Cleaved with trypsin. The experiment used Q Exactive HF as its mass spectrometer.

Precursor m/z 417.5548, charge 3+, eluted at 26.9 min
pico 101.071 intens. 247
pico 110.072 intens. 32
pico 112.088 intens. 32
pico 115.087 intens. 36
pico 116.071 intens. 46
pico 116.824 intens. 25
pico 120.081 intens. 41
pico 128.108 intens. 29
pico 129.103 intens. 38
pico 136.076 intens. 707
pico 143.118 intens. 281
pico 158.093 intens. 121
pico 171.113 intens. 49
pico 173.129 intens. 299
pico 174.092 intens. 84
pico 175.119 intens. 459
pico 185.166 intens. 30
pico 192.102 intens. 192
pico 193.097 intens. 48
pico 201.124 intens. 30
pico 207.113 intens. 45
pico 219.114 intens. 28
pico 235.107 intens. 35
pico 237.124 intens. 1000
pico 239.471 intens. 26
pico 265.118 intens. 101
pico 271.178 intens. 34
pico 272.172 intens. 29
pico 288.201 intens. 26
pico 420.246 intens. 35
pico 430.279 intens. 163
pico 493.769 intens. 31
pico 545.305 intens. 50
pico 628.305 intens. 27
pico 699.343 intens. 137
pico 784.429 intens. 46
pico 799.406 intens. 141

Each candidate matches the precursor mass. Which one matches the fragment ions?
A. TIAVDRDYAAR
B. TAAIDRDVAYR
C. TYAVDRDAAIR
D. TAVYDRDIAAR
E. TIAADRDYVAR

The answer is C, TYAVDRDAAIR. Ion types: b and y; matched: 1 for A, 1 for B, 6 for C, 3 for D and 1 for E.

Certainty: secure
Peak identities: 237.124 a2, 136.076 immonium Y, 175.119 y1, 143.118 internal-AV-CO, 430.279 y4, 799.406 y7-NH3, 158.093 y1-NH3, 265.118 b2, 545.305 y5, 171.113 internal-AV, 207.113 internal-YA-CO, 235.107 internal-YA, 271.178 y2-NH3, 112.088 immonium R-NH3, 493.769 y9^2, 288.201 y2